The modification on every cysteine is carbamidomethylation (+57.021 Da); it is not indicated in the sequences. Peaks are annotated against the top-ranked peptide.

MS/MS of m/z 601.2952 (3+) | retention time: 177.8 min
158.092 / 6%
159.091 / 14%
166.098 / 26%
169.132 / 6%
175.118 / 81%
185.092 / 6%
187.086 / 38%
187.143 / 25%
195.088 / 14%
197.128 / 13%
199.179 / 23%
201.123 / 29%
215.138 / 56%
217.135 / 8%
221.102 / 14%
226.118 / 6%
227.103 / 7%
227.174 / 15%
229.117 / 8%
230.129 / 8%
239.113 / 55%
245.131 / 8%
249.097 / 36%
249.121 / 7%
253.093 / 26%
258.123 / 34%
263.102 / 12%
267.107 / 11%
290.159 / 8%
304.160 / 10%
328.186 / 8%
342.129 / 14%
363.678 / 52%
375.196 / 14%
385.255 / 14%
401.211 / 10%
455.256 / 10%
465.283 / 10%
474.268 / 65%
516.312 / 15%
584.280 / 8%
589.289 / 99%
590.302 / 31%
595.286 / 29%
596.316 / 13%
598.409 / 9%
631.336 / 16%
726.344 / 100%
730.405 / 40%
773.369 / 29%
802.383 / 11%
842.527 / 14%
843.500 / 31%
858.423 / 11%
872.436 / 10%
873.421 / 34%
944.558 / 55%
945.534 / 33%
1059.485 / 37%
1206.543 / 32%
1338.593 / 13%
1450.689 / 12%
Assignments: y1-NH3 (158.092) | y1 (175.118) | internal TL-CO (187.143) | internal TL-H2O (197.128) | internal LL-CO (199.179) | internal TL (215.138) | internal LM-CO (217.135) | b2-H2O (221.102) | internal LL (227.174) | b2 (239.113) | internal LM (245.131) | internal HD (253.093) | internal FD (263.102) | y2 (304.160) | y6++ (363.678) | y3 (375.196) | b4 (465.283) | y4 (474.268) | y5 (589.289) | precursor-H2O+++ (595.286) | b5 (596.316) | y6 (726.344) | y13-H2O++ (773.369) | b7 (858.423) | y7 (873.421) | y9 (1059.485) | y10 (1206.543) | y12 (1450.689)
Proposed peptides:
1. HTLLMFDAFHDVAER, confident
Molecular formula: C81H120N22O23S | Calculated mass: 1800.8617 Da | Share of listed intensity explained: 60%

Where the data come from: The biological source of the sample is Pseudomonas aeruginosa PAO1. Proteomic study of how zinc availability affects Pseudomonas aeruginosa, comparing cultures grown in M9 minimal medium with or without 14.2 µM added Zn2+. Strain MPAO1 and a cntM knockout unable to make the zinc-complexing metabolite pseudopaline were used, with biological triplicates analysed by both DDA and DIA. Experimental condition: material: cells; medium: M9 minimal medium; time: 16 h (mid-log phase). For digestion, trypsin was used. Tandem mass spectra were obtained on Q Exactive.